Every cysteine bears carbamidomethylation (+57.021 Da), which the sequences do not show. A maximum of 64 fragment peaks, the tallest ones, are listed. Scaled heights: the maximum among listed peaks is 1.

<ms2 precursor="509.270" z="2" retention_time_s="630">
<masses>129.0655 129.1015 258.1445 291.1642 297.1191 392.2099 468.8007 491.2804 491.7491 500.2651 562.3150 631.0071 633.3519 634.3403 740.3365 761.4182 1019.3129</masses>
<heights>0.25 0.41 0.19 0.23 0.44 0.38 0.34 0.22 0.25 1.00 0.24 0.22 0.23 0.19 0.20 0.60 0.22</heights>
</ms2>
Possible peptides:
1) QQGAAAVTSGK: 99%
Chemical formula: C41H72N14O16; Monoisotopic mass: 1016.5251 Da; Matched intensity: 71%; Backbone bonds with an ion: 6 of 10; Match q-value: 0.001; Observed mass: 1016.525 Da
Assignments:
internal GA 129.07
y1-H2O 129.10
y3 291.16
b3-NH3 297.12
y4 392.21
y5 491.28
p-H2O²⁺ 500.27
y6 562.32
y7 633.35
y9 761.42

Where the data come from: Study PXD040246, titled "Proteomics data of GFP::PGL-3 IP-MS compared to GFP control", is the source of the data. Species sampled: Caenorhabditis elegans. Digest: trypsin. Spectra were recorded on Orbitrap Exploris 480 using HCD fragmentation.